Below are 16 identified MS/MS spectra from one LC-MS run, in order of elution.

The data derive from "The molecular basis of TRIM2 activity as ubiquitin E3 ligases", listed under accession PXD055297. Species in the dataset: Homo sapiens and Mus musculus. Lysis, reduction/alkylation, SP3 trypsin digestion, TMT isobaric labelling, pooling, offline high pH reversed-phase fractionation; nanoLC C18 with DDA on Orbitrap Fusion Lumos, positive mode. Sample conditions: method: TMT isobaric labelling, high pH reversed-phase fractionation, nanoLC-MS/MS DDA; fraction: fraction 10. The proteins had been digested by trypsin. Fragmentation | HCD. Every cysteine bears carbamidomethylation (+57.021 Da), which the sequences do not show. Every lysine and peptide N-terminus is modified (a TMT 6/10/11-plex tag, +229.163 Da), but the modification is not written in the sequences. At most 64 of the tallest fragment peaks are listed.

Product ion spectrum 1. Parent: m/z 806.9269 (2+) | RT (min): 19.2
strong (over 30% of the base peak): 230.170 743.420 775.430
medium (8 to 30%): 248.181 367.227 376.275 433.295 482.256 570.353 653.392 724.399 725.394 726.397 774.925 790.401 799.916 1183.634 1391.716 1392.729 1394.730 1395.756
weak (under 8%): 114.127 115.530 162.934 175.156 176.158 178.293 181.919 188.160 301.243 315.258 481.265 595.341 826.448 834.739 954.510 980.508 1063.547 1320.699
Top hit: HDLETAM[Oxidation]HGK
How sure: probable, 90%
Modified residues: oxidation on M7 | Chemical formula: C63[13C]8H115N17[15N]2O21S | Error: -3.2 ppm | Neutral mass: 1611.839 Da | Order not fixed by the main ion series: E4-M7
What each peak is:
ion	m/z
tag ion	230.170
b2	482.256
b1	367.227
y2	433.295
y1	376.275
parent-64(2+)	774.925
y3	570.353
y4-64	653.392
b3	595.341

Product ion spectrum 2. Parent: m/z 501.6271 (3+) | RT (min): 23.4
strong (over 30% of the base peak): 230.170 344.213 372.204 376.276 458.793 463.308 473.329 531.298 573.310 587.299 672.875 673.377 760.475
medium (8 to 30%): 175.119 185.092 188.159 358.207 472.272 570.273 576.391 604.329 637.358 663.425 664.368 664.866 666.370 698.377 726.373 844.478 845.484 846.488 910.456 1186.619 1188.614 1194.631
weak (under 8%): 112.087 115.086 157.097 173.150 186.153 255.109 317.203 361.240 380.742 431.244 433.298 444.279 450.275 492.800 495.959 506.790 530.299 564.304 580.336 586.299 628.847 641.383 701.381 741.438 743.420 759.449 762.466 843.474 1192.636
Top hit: NQDRPSLSK
How sure: secure, 99%
Modified residues: only the fixed ones | Chemical formula: C58[13C]8H113N17[15N]2O20 | Error: -1.6 ppm | Source protein: Ceramide synthase 4 (Cers4, Q9D6J1) | Neutral mass: 1501.859 Da | Order not fixed by the main ion series: none
What each peak is:
ion	m/z
tag ion	230.170
y2	463.308
y5	760.475
b3	587.299
y6(2+)	458.793
b4(2+)	372.204
y1	376.276
b1	344.213
y4	663.425
b4-17	726.373
y3	576.391
b2	472.272
b6-17	910.456
b3-17	570.273
y8(2+)	580.336
imm R-17	112.087
a2	444.279
y5(2+)	380.742
y6-17(2+)	450.275
b8(2+)	564.304

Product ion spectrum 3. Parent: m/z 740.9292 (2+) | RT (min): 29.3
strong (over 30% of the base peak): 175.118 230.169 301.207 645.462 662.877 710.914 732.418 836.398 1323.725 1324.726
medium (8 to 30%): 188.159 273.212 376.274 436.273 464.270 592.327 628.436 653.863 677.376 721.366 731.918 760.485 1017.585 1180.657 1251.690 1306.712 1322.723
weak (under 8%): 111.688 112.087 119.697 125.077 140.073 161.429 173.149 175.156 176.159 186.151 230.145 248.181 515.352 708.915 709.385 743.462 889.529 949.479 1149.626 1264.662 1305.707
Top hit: AYQEDLKR
How sure: secure, 99%
Modified residues: only the fixed ones | Chemical formula: C60[13C]8H111N15[15N]2O19 | Error: -0.9 ppm | Neutral mass: 1479.844 Da | Order not fixed by the main ion series: none
What each peak is:
ion	m/z
tag ion	230.169
parent-17(2+)	732.418
b5	836.398
y3	645.462
b1	301.207
y1	175.118
parent-18(2+)	731.918
a1	273.212
y3-17	628.436
b2	464.270
y7	1180.657
b3	592.327
b4	721.366
a2	436.273
y6	1017.585
y4	760.485
y5	889.529
b6	949.479
y2-17	515.352
y4-17	743.462
imm R-17	112.087

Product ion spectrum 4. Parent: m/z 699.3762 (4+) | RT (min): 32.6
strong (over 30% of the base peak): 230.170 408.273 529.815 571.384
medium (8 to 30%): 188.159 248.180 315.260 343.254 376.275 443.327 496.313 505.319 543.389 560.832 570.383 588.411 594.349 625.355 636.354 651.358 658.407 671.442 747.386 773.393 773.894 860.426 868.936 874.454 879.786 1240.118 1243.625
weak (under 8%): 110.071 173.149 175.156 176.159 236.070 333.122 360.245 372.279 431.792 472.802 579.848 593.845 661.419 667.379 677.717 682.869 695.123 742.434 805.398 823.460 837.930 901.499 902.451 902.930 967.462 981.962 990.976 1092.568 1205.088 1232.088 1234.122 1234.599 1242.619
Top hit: LKDQDQDEDEEEKEK
How sure: secure, 99%
Modified residues: only the fixed ones | Chemical formula: C107[13C]16H200N24[15N]4O44 | Error: +2.3 ppm | Neutral mass: 2793.476 Da | Order not fixed by the main ion series: K2-D3, Q4-D5
What each peak is:
ion	m/z
tag ion	230.170
b3(2+)	408.273
b5(2+)	529.815
y1	376.275
b7(2+)	651.358
y6(2+)	625.355
b1	343.254
y8(2+)	747.386
y2	505.319
b9(2+) 13C	773.894
b9(2+)	773.393
y10-17(2+)	860.426
y10(2+)	868.936
y5(2+)	560.832
y4(2+)	496.313
a1	315.260
parent-17(4+)	695.123
y3(2+)	431.792
y12-17(2+)	981.962
b6(2+)	593.845
y7(2+)	682.869

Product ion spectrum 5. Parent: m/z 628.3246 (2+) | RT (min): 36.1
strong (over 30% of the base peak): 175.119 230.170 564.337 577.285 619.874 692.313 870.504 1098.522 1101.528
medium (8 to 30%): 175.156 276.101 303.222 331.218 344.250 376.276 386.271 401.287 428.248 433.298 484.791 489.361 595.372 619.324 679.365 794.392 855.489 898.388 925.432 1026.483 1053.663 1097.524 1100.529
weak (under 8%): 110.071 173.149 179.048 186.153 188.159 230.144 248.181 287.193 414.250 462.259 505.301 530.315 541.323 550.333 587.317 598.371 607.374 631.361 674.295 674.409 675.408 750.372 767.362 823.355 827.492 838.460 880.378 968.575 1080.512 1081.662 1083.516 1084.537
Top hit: TMDDMGK
How sure: secure, 99%
Modified residues: only the fixed ones | Chemical formula: C46[13C]8H92N10[15N]2O17S2 | Error: -0.6 ppm | Source protein: Amine oxidase [flavin-containing] A (Maoa, Q64133) | Neutral mass: 1254.635 Da | Order not fixed by the main ion series: none
What each peak is:
ion	m/z
tag ion	230.170
b4	692.313
y3	564.337
b3	577.285
y4	679.365
y1	376.276
b1	331.218
y2	433.298
y6	925.432
a1	303.222
parent-18(2+)	619.324
y5	794.392
b2	462.259
b6	880.378
b5	823.355

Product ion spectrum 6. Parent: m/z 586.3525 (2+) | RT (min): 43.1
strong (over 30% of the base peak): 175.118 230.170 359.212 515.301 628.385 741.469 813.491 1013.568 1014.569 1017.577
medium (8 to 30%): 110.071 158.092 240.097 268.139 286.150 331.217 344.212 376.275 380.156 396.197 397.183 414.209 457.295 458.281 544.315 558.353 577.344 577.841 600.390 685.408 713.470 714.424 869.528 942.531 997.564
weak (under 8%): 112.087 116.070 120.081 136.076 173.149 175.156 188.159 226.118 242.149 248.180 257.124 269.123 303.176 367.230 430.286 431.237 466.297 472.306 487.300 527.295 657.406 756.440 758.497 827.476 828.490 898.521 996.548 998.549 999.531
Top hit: EVGLLQQR
How sure: secure, 99%
Modified residues: only the fixed ones | Chemical formula: C48[13C]4H91N14[15N]O15 | Error: -1.6 ppm | Source protein: Cell cycle progression protein 1 (Ccpg1, Q640L3) | Neutral mass: 1170.690 Da | Order not fixed by the main ion series: none
What each peak is:
ion	m/z
b4	628.385
tag ion	230.170
y1	175.118
b5	741.469
b1	359.212
y7	813.491
b3	515.301
y6	714.424
b6	869.528
a1	331.217
y2-17	286.150
b2	458.281
a4	600.390
y1-17	158.092
parent-17(2+)	577.841
parent-18(2+)	577.344
y3-17	414.209
a5	713.470
y4	544.315
a2	430.286
int(LQ)	242.149
y2	303.176
y3	431.237
int(QQ)	257.124
imm R-17	112.087
y4-17	527.295
y5	657.406

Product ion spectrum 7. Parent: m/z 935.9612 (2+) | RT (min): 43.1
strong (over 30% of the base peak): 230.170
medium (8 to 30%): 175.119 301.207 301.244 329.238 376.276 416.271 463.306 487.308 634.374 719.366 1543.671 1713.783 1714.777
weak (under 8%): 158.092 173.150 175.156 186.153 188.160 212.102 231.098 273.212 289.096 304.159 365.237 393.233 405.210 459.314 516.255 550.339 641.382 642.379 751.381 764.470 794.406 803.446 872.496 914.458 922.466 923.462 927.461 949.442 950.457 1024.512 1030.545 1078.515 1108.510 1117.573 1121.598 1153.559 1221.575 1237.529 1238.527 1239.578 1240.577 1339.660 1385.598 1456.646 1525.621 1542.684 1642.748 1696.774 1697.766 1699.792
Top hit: VSAFCQTESVQTER
How sure: secure, 99%
Modified residues: only the fixed ones | Chemical formula: C75[13C]4H128N21[15N]O28S | Error: -0.8 ppm | Source protein: CTTNBP2 N-terminal-like protein (Cttnbp2nl, Q99LJ0) | Neutral mass: 1869.908 Da | Order not fixed by the main ion series: T7-E8, V10-Q11
What each peak is:
ion	m/z
tag ion	230.170
a1	301.244
y1	175.119
b1	329.238
b2	416.271
b3	487.308
b4	634.374
y6	719.366
b5	794.406
y13	1542.684
a3	459.314
b6	922.466
b9 13C	1240.577
y3	405.210
y1-17	158.092
y2	304.159
b9	1239.578
b9-18	1221.575

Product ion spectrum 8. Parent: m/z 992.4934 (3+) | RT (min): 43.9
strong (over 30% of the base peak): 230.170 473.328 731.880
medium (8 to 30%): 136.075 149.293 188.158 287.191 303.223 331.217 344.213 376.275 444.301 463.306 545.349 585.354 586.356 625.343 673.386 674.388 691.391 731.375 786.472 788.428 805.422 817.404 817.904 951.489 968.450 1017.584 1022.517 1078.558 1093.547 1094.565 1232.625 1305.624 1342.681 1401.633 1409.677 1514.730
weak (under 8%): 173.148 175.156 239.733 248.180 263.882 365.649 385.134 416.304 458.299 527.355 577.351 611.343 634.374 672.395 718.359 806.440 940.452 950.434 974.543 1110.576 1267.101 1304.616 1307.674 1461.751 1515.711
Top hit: TLTENYAARPDGDYTSSVNGGNSK
How sure: secure, 99%
Modified residues: only the fixed ones | Chemical formula: C120[13C]8H201N33[15N]2O46 | Error: -3.0 ppm | Source protein: Zinc finger C2HC domain-containing protein 1A (Zc2hc1a, Q8BJH1) | Neutral mass: 2974.458 Da | Order not fixed by the main ion series: A8-R9, P10-D11, G12-D13, Y14-T15, S16-V18
What each peak is:
ion	m/z
tag ion	230.170
b11(2+) 13C	731.880
y6	805.422
b1	331.217
b13(2+) 13C	817.904
b11(2+)	731.375
y5	691.391
y1	376.275
b5	788.428
b2	444.301
y2	463.306
b7	1022.517
b13(2+)	817.404
b4	674.388
a1	303.223
b6	951.489
b9(2+)	625.343
y11	1342.681
y13	1514.730
imm Y	136.075
b3	545.349
y5-18	673.386
y9	1078.558
b9-17	1232.625
b15-18(2+)	940.452
y4	634.374
int(PDGD)	385.134
b11	1461.751
a2	416.304
y3	577.351

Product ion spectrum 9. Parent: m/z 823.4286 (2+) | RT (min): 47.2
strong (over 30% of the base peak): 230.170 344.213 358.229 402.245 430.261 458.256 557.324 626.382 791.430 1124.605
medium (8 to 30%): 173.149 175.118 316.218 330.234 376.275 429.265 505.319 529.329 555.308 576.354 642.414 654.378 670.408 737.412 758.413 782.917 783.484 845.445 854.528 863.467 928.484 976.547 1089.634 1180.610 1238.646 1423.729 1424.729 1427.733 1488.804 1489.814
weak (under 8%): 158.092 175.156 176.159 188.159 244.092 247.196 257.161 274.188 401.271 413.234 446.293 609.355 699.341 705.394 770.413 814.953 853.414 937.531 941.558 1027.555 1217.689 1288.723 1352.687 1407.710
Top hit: NNPVM[Oxidation]SLQDQVR
How sure: secure, 99%
Modified residues: oxidation on M5 | Chemical formula: C65[13C]4H117N20[15N]O23S | Error: -1.8 ppm | Neutral mass: 1644.843 Da | Order not fixed by the main ion series: L7-D9
What each peak is:
ion	m/z
parent-64(2+)	791.430
tag ion	230.170
b2	458.256
y3	402.245
b1	344.213
a4	626.382
y10-64	1124.605
a2	430.261
y1	175.118
b4	654.378
y8-64	928.484
a1	316.218
y7	845.445
y6	758.413
b3	555.308
y11-64	1238.646
b9-64	1180.610
b5-64	737.412
y9-64	1027.555
y1-17	158.092
y2	274.188
y2-17	257.161
b7-64	937.531
Further peaks fit a co-eluting peptide: QAQILASEAEK, charge 2, m/z 823.48; its peaks: y1 376.275, b2 429.265, y2 505.319, b3 557.324, y3 576.354, b4 670.408, y4 705.394, b6 854.528, y6 863.467, b7 941.558, y7 976.547, y8 1089.634, y9 1217.689, y10 1288.723

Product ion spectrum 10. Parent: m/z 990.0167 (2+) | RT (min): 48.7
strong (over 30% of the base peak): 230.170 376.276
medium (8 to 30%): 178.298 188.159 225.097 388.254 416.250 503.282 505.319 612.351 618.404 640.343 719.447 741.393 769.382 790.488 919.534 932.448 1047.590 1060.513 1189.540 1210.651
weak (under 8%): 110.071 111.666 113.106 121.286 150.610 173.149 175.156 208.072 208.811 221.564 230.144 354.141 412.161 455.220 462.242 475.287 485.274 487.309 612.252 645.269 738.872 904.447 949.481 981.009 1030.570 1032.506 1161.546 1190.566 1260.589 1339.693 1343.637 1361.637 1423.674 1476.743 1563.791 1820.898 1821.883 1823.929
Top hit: WSHEYQEATIEK
How sure: secure, 99%
Modified residues: only the fixed ones | Chemical formula: C84[13C]8H137N19[15N]2O27 | Error: -0.7 ppm | Neutral mass: 1978.019 Da | Order not fixed by the main ion series: none
What each peak is:
ion	m/z
tag ion	230.170
y1	376.276
b4	769.382
b2	503.282
b1	416.250
y2	505.319
b3	640.343
a3	612.351
y8	1210.651
y5	790.488
y6	919.534
a1	388.254
y3	618.404
b7	1189.540
b5	932.448
y7	1047.590
y4	719.447
b6	1060.513
a4	741.393
int(SH)	225.097
a2	475.287
y11	1563.791
y9	1339.693
a6	1032.506
a5	904.447
int(SHE)	354.141
parent-18(2+)	981.009
b8	1260.589
b9	1361.637
y10	1476.743
b2-18	485.274
b9-18	1343.637
y10(2+)	738.872
y2-18	487.309
y7-17	1030.570
imm H	110.071

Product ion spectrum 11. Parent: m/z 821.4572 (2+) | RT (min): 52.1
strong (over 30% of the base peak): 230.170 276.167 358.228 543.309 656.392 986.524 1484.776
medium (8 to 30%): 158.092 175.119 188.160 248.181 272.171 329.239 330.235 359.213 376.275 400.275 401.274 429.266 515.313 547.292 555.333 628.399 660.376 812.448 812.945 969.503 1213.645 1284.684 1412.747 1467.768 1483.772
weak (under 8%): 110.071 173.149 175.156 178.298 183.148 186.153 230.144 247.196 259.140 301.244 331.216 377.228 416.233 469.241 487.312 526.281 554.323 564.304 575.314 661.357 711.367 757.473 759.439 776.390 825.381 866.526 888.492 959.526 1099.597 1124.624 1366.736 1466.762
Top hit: QANIPLSNGLETR
How sure: secure, 99%
Modified residues: only the fixed ones | Chemical formula: C67[13C]4H121N20[15N]O23 | Error: -3.1 ppm | Source protein: Zinc finger protein 292 (Zfp292, Q9Z2U2) | Neutral mass: 1640.900 Da | Order not fixed by the main ion series: P5-L6, S7-N8, L10-E11
What each peak is:
ion	m/z
tag ion	230.170
b3	543.309
y9	986.524
b4	656.392
b1	358.228
y2	276.167
a1	330.235
a4	628.399
y1	175.119
y12	1284.684
b2	429.266
parent-17(2+)	812.945
a2	401.274
y11	1213.645
parent-18(2+)	812.448
a3	515.313
y9-17	969.503
y1-17	158.092
y5	575.314
b9	1124.624
b6	866.526
y2-17	259.140
int(PLSNG)	469.241
y7	776.390
b3-17	526.281

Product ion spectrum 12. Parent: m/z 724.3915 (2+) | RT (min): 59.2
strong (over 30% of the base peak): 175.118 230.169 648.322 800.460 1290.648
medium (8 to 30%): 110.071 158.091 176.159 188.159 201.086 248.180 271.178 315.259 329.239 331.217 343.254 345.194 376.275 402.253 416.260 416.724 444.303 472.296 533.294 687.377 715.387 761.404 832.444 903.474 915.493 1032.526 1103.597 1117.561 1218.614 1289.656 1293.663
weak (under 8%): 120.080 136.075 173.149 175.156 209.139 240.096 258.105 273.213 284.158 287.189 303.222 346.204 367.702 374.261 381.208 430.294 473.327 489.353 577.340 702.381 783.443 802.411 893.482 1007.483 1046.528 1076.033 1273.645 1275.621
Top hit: TAMDLAAEQLR
How sure: secure, 99%
Modified residues: only the fixed ones | Chemical formula: C58[13C]4H107N16[15N]O20S | Error: -1.3 ppm | Neutral mass: 1446.768 Da | Order not fixed by the main ion series: Q9-L10
What each peak is:
ion	m/z
tag ion	230.169
b4	648.322
y7	800.460
y1	175.118
b6	832.444
b1	331.217
y3	416.260
b5	761.404
b7	903.474
y10	1117.561
b8	1032.526
b2	402.253
y1-17	158.091
parent-18(2+)	715.387
b3	533.294
y8	915.493
y6	687.377
y2-17	271.178
int(AE)	201.086
a1	303.222
y9	1046.528
a2	374.261
int(EQ)	258.105
int(EQ-18)	240.096

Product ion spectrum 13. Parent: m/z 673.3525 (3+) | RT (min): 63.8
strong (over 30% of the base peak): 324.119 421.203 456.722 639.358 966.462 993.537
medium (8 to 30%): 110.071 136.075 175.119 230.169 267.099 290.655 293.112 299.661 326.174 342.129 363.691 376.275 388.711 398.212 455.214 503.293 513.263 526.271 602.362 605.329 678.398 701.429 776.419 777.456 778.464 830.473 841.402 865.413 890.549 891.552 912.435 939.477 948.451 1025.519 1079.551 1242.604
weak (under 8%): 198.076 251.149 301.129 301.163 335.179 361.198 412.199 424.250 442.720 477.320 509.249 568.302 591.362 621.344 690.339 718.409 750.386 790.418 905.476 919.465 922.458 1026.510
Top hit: GHSSAGDAIYEVVSLQR
How sure: secure, 99%
Modified residues: only the fixed ones | Chemical formula: C84[13C]4H141N24[15N]O29 | Error: -3.7 ppm | Source protein: Rab GTPase-activating protein 1-like (Rabgap1l, A6H6A9) | Neutral mass: 2017.036 Da | Order not fixed by the main ion series: G1-H2, S14-Q16
What each peak is:
ion	m/z
b7(2+)	421.203
b8(2+)	456.722
y8	993.537
y7	830.473
y5	602.362
imm H	110.071
imm Y	136.075
y6	701.429
b8	912.435
tag ion	230.169
y4	503.293
b7	841.402
y1	175.119
b4(2+)	299.661
b4-18(2+)	290.655
b9(2+)	513.263
int(YE)	293.112
b6(2+)	363.691
b5-18(2+)	326.174
b9	1025.519
b5(2+)	335.179
b2	424.250
b7-18(2+)	412.199

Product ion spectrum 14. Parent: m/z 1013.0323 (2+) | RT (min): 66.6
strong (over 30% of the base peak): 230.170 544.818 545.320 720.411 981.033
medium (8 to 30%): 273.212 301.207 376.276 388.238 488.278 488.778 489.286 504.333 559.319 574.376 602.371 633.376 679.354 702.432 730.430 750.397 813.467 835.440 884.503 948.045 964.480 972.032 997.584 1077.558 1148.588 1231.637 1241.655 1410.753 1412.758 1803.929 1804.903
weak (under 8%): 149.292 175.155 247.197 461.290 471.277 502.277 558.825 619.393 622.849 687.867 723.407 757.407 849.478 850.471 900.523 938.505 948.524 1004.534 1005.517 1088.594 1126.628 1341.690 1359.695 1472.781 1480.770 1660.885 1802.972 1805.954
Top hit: ASTLQM[Oxidation]ALEDSEQK
How sure: secure, 99%
Modified residues: oxidation on M6 | Chemical formula: C79[13C]8H147N19[15N]2O31S | Error: -0.1 ppm | Source protein: Nesprin-2 (Syne2, Q6ZWQ0) | Neutral mass: 2024.050 Da | Order not fixed by the main ion series: none
What each peak is:
ion	m/z
parent-64(2+)	981.033
tag ion	230.170
y4	720.411
b5	730.430
b3	489.286
y1	376.276
b4	602.371
b1	301.207
y2	504.333
y9-64	1231.637
a1	273.212
y6	964.480
b2	388.238
b10-64	1241.655
y5	835.440
b6-64	813.467
b7-64	884.503
a5	702.432
y7	1077.558
a4	574.376
y8	1148.588
y3	633.376
b8-64	997.584
y10-64	1359.695
a3	461.290
b3-18	471.277
b9-64	1126.628
y11-64	1472.781

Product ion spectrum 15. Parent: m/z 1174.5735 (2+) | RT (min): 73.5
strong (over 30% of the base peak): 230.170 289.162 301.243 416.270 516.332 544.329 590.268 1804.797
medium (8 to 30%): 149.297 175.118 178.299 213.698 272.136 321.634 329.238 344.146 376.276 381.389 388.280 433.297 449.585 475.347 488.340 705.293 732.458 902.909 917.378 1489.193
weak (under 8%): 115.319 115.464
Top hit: VSQPPGTTSFSLPDDWDNR
How sure: probable, 90%
Modified residues: only the fixed ones | Chemical formula: C100[13C]4H155N26[15N]O35 | Error: +1.7 ppm | Neutral mass: 2347.132 Da | Order not fixed by the main ion series: P4-L12, P13-D14, W16-D17
What each peak is:
ion	m/z
tag ion	230.170
y2	289.162
b3	544.329
b2	416.270
y4	590.268
a3	516.332
a1	301.243
y16	1804.797
b1	329.238
y5	705.293
y1	175.118
y7	917.378
y16(2+)	902.909
y2-17	272.136

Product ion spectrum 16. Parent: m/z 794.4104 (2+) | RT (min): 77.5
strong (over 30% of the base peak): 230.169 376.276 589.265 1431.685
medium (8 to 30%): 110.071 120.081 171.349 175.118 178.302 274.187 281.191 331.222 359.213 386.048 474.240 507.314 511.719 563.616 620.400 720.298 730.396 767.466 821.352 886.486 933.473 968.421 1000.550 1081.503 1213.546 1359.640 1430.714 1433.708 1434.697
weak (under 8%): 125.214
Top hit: EDDMTFLMK
How sure: secure, 99%
Modified residues: only the fixed ones | Chemical formula: C64[13C]8H116N12[15N]2O21S2 | Error: -1.7 ppm | Source protein: E3 ubiquitin-protein ligase TRIM35 (Trim35, Q8C006) | Neutral mass: 1586.806 Da | Order not fixed by the main ion series: none
What each peak is:
ion	m/z
tag ion	230.169
y1	376.276
b3	589.265
b2	474.240
b6	968.421
y2	507.314
b1	359.213
b4	720.298
b5	821.352
b7	1081.503
y3	620.400
y4	767.466
imm F	120.081